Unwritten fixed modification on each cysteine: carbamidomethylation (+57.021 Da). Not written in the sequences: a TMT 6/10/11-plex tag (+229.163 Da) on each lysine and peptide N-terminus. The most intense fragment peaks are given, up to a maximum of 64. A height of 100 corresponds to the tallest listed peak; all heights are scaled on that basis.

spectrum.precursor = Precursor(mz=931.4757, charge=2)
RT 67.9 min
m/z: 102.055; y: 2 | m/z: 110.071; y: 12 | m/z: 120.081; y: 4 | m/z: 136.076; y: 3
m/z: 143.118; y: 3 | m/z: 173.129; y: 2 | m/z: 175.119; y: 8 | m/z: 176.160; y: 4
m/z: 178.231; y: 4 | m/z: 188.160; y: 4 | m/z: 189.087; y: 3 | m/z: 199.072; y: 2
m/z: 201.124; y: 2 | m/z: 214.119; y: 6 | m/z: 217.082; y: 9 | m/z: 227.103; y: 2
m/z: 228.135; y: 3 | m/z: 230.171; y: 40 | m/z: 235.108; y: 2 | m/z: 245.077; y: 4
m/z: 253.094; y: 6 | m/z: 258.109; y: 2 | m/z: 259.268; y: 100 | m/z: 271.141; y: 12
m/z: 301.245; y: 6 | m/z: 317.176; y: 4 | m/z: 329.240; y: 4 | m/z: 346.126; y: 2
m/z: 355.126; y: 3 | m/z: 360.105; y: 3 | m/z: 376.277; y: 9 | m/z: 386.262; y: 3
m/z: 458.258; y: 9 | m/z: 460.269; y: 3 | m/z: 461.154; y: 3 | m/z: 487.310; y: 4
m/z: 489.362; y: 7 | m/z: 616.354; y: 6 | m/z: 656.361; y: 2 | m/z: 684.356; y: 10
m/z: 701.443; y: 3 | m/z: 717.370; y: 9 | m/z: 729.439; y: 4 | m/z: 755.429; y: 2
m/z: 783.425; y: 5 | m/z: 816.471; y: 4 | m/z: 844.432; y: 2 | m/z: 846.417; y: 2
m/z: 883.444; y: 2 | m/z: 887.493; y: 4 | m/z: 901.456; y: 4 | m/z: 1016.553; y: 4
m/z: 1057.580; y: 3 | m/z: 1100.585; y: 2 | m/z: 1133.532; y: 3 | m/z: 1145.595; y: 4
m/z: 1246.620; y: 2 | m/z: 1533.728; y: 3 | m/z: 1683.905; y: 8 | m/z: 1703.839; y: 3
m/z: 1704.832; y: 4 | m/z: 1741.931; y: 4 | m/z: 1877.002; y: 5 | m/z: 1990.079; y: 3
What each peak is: 175.12 y1 +R | 460.27 y3 +WV | 717.37 y5 +QE | 846.42 y6 +E | 1133.53 y9 +SAE | 1246.62 y10 +L | 1533.73 y13 +GTE | 329.24 b1 +V | 386.26 b2 +G | 487.31 b3 +T | 616.35 b4 +E | 729.44 b5 +L | 816.47 b6 +S | 1016.55 b8 +AE | 1145.60 b9 +E | 301.25 a1 | 701.44 a5 | 102.06 imm. E | 230.17 intact tag
Interpretation: VGTELSAEEQEWVR (99%)
Mods: only the fixed ones | Precursor mass error: -2.8 ppm | Share of listed intensity explained: 28% | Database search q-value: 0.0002 | Neutral mass: 1860.937 Da

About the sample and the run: Sample source (organism): Bacillus subtilis PY79. Sample details: strain: PY79; material: mature spores; extract: high pH reversed-phase peptide fraction; fraction: 1. Protease: trypsin. The instrument was Orbitrap Fusion.